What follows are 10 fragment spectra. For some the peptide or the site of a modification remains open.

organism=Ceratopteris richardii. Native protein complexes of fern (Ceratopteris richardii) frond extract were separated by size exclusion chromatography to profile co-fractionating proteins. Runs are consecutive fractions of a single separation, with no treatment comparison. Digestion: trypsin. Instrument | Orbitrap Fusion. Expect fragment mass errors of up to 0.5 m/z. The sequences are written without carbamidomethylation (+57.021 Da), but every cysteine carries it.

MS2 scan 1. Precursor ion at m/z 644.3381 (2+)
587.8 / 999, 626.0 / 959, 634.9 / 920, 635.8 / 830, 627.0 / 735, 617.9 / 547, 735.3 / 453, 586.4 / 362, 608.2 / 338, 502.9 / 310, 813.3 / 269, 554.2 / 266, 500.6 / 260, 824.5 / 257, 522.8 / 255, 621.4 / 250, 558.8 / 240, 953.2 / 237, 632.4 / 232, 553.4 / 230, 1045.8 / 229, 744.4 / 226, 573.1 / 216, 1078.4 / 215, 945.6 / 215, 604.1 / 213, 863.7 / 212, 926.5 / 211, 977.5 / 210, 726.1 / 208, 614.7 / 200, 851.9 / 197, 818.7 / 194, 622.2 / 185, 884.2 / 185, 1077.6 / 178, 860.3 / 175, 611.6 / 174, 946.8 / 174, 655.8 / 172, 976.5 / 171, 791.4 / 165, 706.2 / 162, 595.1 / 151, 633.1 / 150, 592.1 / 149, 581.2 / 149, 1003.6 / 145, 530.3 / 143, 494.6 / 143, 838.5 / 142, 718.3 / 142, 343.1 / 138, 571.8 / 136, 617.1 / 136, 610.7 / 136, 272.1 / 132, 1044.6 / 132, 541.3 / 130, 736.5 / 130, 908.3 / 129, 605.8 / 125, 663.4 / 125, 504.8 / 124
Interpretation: LPTLQYNDAPR (confidence 0.85) or another sequence or form (confidence 0.15)
Explained peaks: y2 272.1 | y3 343.1 | b5 553.4 | y10++ 587.8 | parent-H2O++ 634.9 | y6 735.3 | y6 13C 736.5 | b8 945.6 | y8 976.5 | y9 1077.6

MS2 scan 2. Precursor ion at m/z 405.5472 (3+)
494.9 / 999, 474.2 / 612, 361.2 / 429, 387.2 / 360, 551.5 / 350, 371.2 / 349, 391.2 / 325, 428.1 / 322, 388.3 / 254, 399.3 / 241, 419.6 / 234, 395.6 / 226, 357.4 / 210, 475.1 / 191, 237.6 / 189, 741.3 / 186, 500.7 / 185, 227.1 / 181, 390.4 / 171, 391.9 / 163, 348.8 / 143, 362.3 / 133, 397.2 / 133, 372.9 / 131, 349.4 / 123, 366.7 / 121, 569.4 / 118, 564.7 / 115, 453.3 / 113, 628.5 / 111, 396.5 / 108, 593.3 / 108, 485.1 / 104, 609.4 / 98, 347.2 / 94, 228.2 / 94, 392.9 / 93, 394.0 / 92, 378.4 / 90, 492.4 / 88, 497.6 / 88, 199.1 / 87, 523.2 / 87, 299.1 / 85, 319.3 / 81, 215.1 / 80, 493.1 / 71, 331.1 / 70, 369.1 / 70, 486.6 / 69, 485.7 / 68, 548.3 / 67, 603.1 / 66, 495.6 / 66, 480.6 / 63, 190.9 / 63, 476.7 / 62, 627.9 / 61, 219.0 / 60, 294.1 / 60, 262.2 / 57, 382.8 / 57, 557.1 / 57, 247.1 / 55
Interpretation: unknown

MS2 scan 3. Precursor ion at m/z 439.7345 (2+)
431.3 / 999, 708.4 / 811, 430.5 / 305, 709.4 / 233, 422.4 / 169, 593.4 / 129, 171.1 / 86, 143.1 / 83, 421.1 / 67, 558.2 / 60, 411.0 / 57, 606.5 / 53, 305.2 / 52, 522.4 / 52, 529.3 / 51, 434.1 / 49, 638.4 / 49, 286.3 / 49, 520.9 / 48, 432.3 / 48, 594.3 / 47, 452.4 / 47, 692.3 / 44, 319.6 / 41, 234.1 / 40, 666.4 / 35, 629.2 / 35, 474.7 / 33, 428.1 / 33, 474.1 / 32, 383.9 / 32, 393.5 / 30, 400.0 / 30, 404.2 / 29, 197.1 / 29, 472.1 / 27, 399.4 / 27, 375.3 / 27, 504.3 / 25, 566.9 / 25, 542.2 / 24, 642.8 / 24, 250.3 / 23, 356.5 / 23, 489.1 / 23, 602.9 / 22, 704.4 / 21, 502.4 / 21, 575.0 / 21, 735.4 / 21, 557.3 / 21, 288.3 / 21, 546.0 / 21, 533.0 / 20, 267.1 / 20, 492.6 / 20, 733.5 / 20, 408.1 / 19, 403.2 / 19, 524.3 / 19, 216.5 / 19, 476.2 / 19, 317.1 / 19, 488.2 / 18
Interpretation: unidentified

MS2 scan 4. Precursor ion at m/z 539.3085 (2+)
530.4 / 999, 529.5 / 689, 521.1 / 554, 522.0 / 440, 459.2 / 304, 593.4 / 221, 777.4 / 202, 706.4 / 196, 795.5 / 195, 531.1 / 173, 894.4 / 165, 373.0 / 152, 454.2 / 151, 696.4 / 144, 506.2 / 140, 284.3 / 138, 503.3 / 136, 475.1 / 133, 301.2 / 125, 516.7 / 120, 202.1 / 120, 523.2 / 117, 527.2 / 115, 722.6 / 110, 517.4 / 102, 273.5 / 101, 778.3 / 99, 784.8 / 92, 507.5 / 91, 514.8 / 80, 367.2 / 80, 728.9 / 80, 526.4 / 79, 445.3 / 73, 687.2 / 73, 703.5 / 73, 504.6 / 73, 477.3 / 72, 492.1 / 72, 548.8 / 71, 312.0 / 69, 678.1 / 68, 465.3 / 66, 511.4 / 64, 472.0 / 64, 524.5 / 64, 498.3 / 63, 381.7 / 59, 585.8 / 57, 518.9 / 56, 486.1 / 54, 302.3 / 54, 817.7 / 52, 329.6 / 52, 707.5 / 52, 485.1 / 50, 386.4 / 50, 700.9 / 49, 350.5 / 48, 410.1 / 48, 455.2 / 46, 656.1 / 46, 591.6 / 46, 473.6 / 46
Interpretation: SNVAILWFK (confidence 0.60) or another sequence or form (confidence 0.40)
Explained peaks: b2 202.1 | b3 301.2 | parent-H2O++ 530.4 | y4 593.4 | y5 706.4 | y5 13C 707.5 | y6 777.4 | y6 13C 778.3

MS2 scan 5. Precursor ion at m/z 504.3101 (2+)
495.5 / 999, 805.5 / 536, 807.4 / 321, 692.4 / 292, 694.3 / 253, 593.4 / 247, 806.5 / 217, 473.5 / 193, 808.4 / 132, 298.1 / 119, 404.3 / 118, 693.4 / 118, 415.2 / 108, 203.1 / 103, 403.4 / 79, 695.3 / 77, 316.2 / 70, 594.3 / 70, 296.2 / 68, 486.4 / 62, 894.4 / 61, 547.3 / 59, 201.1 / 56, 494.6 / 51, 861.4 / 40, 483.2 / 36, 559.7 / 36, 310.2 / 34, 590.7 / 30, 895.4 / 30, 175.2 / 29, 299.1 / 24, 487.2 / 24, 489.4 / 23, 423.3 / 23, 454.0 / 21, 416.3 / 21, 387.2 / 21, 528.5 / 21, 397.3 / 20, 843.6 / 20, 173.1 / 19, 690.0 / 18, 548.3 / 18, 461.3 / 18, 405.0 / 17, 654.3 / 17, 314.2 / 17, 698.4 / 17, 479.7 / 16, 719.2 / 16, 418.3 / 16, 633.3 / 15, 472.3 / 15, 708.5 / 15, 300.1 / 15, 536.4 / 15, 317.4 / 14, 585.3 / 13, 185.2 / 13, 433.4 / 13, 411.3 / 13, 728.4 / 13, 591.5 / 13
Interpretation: SLLLSSFLK (confidence 0.50) or another sequence or form (confidence 0.50)
Explained peaks: b2 201.1 | b3-H2O 296.2 | y7++ 404.3 | parent-H2O++ 495.5 | y6 694.3 | y6 13C 695.3 | y7 807.4 | y7 13C 808.4 | b8 861.4

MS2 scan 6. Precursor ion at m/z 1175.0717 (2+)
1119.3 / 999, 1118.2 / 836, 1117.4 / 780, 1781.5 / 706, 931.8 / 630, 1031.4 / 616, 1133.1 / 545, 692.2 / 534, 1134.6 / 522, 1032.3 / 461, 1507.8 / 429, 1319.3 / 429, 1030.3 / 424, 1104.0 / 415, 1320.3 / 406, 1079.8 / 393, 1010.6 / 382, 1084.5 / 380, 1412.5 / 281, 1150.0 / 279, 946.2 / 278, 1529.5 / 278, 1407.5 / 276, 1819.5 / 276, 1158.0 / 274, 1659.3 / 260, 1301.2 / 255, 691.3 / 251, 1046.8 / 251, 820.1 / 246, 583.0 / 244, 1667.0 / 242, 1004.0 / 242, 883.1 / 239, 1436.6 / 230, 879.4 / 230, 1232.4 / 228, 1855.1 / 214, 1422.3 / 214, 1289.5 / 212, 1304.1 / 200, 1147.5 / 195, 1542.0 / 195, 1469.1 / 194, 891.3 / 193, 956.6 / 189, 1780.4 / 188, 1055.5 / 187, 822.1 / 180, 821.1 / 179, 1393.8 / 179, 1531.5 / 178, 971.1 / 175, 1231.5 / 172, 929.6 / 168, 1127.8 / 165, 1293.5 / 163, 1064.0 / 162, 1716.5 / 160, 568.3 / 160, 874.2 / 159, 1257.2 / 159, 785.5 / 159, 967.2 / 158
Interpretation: IDELVDSM(+15.99)EALSPLESGETAVK (confidence 0.60) or another sequence or form (confidence 0.40)
Explained peaks: y7 691.3 | y8 820.1 | a8 891.3 | y10 1030.3 | y11 1117.4 | b10 1119.3 | b11 1232.4 | b12 1319.3 | b12 13C 1320.3 | b14 1529.5

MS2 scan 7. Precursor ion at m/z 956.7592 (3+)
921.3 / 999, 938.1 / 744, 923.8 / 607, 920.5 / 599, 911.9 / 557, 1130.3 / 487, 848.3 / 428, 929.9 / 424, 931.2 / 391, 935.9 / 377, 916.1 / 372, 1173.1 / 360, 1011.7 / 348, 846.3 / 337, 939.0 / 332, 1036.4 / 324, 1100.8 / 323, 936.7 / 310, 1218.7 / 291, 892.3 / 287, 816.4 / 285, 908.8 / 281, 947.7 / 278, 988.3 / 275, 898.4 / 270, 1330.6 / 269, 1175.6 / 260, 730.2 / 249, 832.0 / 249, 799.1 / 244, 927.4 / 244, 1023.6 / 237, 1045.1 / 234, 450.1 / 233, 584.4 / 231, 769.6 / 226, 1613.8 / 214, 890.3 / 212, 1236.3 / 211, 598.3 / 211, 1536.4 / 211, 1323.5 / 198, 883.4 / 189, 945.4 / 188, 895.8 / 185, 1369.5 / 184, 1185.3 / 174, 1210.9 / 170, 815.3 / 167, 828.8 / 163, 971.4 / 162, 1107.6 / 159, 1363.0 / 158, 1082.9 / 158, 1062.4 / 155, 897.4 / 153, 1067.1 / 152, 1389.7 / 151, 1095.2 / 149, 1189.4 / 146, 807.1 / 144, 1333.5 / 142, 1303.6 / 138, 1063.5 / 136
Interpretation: none found

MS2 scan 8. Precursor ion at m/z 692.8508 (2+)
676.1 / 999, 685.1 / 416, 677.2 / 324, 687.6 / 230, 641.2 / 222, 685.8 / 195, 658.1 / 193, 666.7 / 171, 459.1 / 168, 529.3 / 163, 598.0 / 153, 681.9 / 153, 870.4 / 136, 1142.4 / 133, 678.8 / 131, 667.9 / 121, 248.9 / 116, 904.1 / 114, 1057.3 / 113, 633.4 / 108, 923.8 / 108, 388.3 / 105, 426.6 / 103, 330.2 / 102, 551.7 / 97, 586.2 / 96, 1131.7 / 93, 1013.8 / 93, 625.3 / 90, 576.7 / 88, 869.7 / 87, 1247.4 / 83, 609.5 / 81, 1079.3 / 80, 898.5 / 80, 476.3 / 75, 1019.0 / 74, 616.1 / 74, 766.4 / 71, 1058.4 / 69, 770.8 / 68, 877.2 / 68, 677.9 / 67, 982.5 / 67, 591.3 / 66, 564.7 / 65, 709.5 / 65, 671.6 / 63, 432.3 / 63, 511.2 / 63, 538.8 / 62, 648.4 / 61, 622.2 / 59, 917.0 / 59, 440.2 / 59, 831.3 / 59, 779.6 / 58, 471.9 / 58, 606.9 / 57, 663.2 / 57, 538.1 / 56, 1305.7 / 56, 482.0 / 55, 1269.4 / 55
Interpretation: unknown

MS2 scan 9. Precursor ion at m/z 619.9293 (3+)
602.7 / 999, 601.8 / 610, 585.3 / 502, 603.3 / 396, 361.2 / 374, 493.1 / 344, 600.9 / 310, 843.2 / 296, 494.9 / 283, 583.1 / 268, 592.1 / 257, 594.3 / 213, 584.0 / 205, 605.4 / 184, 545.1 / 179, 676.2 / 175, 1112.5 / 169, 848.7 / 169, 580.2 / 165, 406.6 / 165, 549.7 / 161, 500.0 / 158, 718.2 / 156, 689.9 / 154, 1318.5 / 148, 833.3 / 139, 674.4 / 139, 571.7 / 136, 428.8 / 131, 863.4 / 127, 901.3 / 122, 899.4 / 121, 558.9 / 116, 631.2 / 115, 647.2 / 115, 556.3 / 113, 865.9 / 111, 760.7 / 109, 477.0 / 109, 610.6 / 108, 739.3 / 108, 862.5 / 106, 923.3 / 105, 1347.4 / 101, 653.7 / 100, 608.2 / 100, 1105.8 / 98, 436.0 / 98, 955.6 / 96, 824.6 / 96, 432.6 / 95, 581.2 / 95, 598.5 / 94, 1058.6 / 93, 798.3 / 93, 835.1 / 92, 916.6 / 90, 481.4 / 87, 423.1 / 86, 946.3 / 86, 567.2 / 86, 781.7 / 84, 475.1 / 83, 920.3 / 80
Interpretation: unidentified

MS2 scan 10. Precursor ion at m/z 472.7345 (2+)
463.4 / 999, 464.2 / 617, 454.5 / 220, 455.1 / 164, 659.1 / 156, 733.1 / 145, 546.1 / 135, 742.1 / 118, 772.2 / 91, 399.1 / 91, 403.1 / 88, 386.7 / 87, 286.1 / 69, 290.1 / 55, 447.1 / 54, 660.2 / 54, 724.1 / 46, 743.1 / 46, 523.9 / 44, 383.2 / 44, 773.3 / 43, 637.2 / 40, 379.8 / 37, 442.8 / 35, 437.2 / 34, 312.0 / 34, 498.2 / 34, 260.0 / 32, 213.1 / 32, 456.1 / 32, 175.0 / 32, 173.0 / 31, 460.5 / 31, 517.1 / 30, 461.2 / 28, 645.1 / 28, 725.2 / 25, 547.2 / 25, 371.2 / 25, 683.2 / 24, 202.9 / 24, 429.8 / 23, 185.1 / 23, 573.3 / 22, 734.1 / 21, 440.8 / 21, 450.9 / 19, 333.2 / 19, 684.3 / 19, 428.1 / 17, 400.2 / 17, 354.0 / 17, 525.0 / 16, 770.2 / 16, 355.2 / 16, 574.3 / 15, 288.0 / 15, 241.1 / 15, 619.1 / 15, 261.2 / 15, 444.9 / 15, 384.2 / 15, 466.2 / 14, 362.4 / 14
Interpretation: LEGVM(+15.99)HSR (confidence 0.30) or another sequence or form (confidence 0.70)
Explained peaks: y1 175.0 | y3 or b4 399.1 | parent-H2O++ 463.4 | y4 or b5 546.1 | y5 645.1 | b6 683.2